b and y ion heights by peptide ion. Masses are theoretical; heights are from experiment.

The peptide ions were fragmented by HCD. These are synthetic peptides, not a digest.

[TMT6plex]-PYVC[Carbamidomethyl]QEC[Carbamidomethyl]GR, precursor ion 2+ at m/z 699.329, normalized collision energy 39
[175.12,589] = y1
[232.14,240] = y2
[327.22,50] = b1
[392.17,999] = y3
[490.29,899] = b2
[521.21,160] = y4
[589.35,989] = b3
[649.27,190] = y5
[749.39,430] = b4
[809.30,450] = y6
[877.44,330] = b5
[908.37,350] = y7
[1006.49,410] = b6
[1071.43,240] = y8
[1166.52,90] = b7

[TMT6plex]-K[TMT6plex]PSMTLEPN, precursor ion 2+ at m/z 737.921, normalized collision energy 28
[133.06,50] = y1
[230.11,579] = y2
[359.16,20] = y3
[451.78,20] = b4^2
[502.30,60] = b5^2
[558.85,140] = b6^2
[587.43,110] = b1
[623.37,999] = b7^2
[671.89,110] = b8^2
[888.41,10] = y8
[902.55,10] = b4
[1003.60,20] = b5
[1116.69,50] = b6
[1245.73,250] = b7

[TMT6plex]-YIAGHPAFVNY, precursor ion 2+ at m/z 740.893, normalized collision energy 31
[182.08,10] = y1
[296.12,70] = y2
[386.22,589] = b5^2
[393.23,90] = b1
[434.75,170] = b6^2
[470.27,999] = b7^2
[506.32,100] = b2
[542.26,10] = y4
[543.80,629] = b8^2
[577.35,100] = b3
[593.33,190] = b9^2
[634.38,509] = b4
[650.36,130] = b10^2
[710.35,120] = y6
[771.44,869] = b5
[868.49,20] = b6
[939.52,60] = b7
[1086.59,30] = b8
[1185.66,10] = b9

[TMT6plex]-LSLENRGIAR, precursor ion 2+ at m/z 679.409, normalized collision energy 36
[175.12,999] = y1
[246.16,90] = y2
[343.25,519] = b1
[343.71,70] = y6^2
[359.24,50] = y3
[408.23,20] = y7^2
[416.26,370] = y4
[430.29,260] = b2
[464.77,20] = y8^2
[471.78,160] = b6^2
[500.29,70] = b7^2
[543.37,190] = b3
[556.83,150] = b8^2
[572.36,90] = y5
[592.35,390] = b9^2
[672.41,629] = b4
[686.41,360] = y6
[786.46,150] = b5
[815.45,70] = y7
[928.53,80] = y8
[942.56,110] = b6
[1015.56,250] = y9
[1112.66,120] = b8
[1183.70,729] = b9

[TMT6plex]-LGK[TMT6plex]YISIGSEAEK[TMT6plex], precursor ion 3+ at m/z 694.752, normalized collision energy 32
[343.25,260] = b1
[376.28,639] = y1
[379.27,200] = b3^2
[400.28,50] = b2
[460.80,470] = b4^2
[481.77,30] = y7^2
[505.32,260] = y2
[517.34,859] = b5^2
[560.86,999] = b6^2
[576.36,500] = y3
[617.40,559] = b7^2
[645.91,400] = b8^2
[689.43,649] = b9^2
[705.40,140] = y4
[753.95,260] = b10^2
[757.53,20] = b3
[789.47,100] = b11^2
[792.43,170] = y5
[841.99,20] = y11^2
[849.45,430] = y6
[853.99,90] = b12^2
[870.50,140] = y12^2
[920.60,20] = b4
[1033.68,20] = b5
[1049.57,170] = y8
[1120.71,20] = b6
[1162.65,20] = y9

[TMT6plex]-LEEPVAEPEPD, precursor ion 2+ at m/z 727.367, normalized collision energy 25
[231.10,999] = y2
[360.14,10] = y3
[457.19,250] = y4
[586.24,20] = y5
[601.34,60] = b3
[657.27,10] = y6
[797.46,110] = b5
[868.50,110] = b6
[997.54,529] = b7
[1094.59,10] = b8
[1223.64,410] = b9

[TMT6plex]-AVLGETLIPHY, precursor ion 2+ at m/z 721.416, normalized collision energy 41
[301.21,230] = b1
[319.14,529] = y2
[400.28,360] = b2
[416.19,250] = y3
[513.36,320] = b3
[570.38,210] = b4
[699.42,699] = b5
[800.47,999] = b6
[913.56,350] = b7
[1026.64,70] = b8

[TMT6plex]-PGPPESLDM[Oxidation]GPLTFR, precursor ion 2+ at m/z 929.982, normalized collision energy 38
[175.12,464] = y1
[322.19,267] = y2
[327.22,56] = b1
[384.24,999] = b2
[423.24,70] = y3
[481.30,127] = b3
[536.32,14] = y4
[633.37,113] = y5
[690.39,338] = y6
[707.39,310] = b5
[738.36,28] = y13^2
[794.42,169] = b6
[837.43,169] = y7
[907.51,98] = b7
[1022.54,619] = b8
[1152.57,28] = y10
[1226.59,56] = b10
[1475.72,28] = y13

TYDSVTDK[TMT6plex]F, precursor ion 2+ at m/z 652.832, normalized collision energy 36
[166.09,70] = y1
[265.12,250] = b2
[380.15,150] = b3
[467.18,40] = b4
[523.34,719] = y2
[638.37,280] = y3
[739.42,999] = y4
[838.49,210] = y5
[925.52,270] = y6
[1040.55,410] = y7

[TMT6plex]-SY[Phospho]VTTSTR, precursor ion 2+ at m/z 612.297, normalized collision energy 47
[175.12,999] = y1
[276.17,110] = y2
[317.20,210] = b1
[363.20,120] = y3
[464.25,60] = y4
[560.23,300] = b2
[565.29,80] = y5
[659.30,170] = b3
[664.36,40] = y6
[760.35,90] = b4

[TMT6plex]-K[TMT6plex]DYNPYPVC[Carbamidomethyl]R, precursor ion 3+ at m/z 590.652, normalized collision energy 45
[175.12,400] = y1
[294.22,60] = b1^2
[335.15,100] = y2
[351.73,999] = b2^2
[433.26,200] = b3^2
[434.22,50] = y3
[490.28,879] = b4^2
[531.27,480] = y4
[538.81,160] = b5^2
[587.43,30] = b1
[620.34,40] = b6^2
[694.33,90] = y5
[702.46,110] = b2
[791.39,270] = y6
[798.42,10] = b9^2
[865.52,20] = b3
[905.43,50] = y7
[979.56,110] = b4
[1068.49,160] = y8
[1183.52,40] = y9

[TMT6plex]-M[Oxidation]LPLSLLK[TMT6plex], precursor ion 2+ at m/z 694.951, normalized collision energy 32
[376.28,320] = y1
[377.21,370] = b1
[450.31,30] = y6^2
[489.36,160] = y2
[490.29,450] = b2
[506.85,40] = y7^2
[587.34,20] = b3
[602.44,110] = y3
[689.48,170] = y4
[700.43,60] = b4
[787.46,50] = b5
[802.56,60] = y5
[899.61,999] = y6
[1012.70,250] = y7